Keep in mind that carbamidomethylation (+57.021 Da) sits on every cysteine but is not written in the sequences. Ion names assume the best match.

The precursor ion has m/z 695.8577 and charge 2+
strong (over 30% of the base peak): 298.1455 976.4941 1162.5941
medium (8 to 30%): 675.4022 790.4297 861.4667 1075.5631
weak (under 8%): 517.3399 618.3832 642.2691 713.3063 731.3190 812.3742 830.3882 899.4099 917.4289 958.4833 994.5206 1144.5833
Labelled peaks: 618.3832: y6; 675.4022: y7 +G; 790.4297: y8 +D; 861.4667: y9 +A; 976.4941: y10 +D; 1075.5631: y11 +V; 1162.5941: y12 +S; 958.4833: y10-H2O; 1144.5833: y12-H2O
Call: DISVDADGTSLAVK
Match confidence: very strong
Chemical formula: C58H99N15O24 | Theoretical neutral mass: 1389.6987 Da | Error: +1.5 ppm | Intensity explained: 81% | Bonds covered: 7 of 13 | Precursor neutral mass: 1389.701 Da

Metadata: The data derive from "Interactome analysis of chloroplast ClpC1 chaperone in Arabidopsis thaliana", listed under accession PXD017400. The sample material stems from Arabidopsis thaliana. Recorded for this sample: material: rosette leaf, StrepTactin affinity eluate. Protease used: trypsin. MS instrument: Q Exactive.